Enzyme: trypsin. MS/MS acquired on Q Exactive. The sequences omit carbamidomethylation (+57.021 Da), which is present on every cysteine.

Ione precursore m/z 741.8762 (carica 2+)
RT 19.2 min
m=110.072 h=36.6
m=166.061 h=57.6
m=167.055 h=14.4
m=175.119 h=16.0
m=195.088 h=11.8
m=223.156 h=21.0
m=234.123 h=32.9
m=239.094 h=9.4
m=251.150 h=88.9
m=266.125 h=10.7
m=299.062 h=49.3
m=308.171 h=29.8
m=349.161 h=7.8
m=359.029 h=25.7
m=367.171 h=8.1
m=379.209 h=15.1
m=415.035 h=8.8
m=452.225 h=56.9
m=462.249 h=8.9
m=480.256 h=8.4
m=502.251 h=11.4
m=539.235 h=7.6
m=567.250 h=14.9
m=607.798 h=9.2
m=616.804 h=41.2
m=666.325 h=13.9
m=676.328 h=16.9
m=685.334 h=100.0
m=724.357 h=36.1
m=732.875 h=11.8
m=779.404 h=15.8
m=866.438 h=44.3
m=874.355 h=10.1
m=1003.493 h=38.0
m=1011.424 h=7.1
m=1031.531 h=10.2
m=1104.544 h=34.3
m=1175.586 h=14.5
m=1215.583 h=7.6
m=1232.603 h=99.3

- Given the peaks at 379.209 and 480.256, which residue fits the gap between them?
  The peaks are 101.047 apart, matching threonine (T) with residue mass 101.048.

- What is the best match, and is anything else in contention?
  IHGATHSLVDYNR
Conf.: 99%

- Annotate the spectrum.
  110.072,immonium H
175.119,y1
195.088,internal HG
223.156,a2
251.150,b2
266.125,internal HGA
308.171,b3
367.171,internal HGAT
379.209,b4
452.225,y3
462.249,b5-H2O
480.256,b5
502.251,y8++
567.250,y4
607.798,y11-H2O++
616.804,y11++
666.325,y5
676.328,y12-H2O++
685.334,y12++
732.875,p-H2O++
779.404,y6
866.438,y7
1003.493,y8
1031.531,b10
1104.544,y9
1175.586,y10
1215.583,y11-NH3
1232.603,y11